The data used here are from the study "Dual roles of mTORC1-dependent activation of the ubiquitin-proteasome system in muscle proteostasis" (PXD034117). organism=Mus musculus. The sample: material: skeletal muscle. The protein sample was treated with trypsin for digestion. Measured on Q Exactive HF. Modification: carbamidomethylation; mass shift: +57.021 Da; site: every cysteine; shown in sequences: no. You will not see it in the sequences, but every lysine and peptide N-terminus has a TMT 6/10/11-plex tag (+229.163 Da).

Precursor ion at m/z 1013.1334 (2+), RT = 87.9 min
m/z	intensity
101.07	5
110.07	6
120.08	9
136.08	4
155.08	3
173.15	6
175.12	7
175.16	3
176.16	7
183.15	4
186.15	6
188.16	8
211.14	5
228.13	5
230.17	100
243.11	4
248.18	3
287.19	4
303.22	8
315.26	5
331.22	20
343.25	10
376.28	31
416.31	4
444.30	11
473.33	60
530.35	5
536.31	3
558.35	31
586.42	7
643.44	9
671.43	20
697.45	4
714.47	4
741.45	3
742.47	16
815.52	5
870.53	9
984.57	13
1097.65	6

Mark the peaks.
376.28	y1
473.33	y2
586.42	y3
714.47	y4
815.52	y5
331.22	b1
444.30	b2
558.35	b3
671.43	b4
742.47	b5
870.53	b6
984.57	b7
1097.65	b8
697.45	y4-NH3
303.22	a1
416.31	a2
530.35	a3
643.44	a4
183.15	int LP-CO
211.14	int LP
228.13	int LN
243.11	int QN
101.07	immonium Q
230.17	whole tag

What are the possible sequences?
TLNLAQNLLTQLPK (very high)

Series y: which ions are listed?
y1, y2, y3, y4 and y5.

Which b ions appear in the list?
b1, b2, b3, b4, b5, b6, b7 and b8.

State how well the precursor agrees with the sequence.
Calculation gives m/z 1013.1273, hence an error of +6.1 ppm.